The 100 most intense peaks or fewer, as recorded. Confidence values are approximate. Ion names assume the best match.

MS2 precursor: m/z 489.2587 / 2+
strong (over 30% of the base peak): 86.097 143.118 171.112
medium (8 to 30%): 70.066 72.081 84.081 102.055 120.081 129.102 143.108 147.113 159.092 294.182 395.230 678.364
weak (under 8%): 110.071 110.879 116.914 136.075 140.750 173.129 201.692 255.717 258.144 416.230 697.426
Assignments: y1 +K (147.113), y2 +F (294.182), y3 +T (395.230), y5 +PW (678.364), b2 +GI (171.112), y1-H2O (129.102), a2 (143.118), immonium P (70.066), immonium K-NH3 (84.081), immonium L/I (86.097), immonium E (102.055), immonium F (120.081), immonium W (159.092)
Shortlist:
  GIEPWTFK (secure)
Chemical formula: C48H68N10O12
Calculated mass: 976.5018 Da
Precursor error: +1.1 ppm
Intensity explained: 81%
Cleavages seen: 5 of 7
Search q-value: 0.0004
From protein: Electron transfer flavoprotein-ubiquinone oxidoreductase (LOC108252120, A0A3Q0IT54)
Protein's organism: Diaphorina citri
Measured neutral mass: 976.503 Da
Order not fixed by the main ion series: G1-I2, P4-W5

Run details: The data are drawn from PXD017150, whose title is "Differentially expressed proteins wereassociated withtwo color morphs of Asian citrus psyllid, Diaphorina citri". The specimen is from Diaphorina citri. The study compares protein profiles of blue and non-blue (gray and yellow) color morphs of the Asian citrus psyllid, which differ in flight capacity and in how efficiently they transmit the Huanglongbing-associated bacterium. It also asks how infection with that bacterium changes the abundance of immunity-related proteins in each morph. The enzyme used for digestion was trypsin. The instrument was Q Exactive.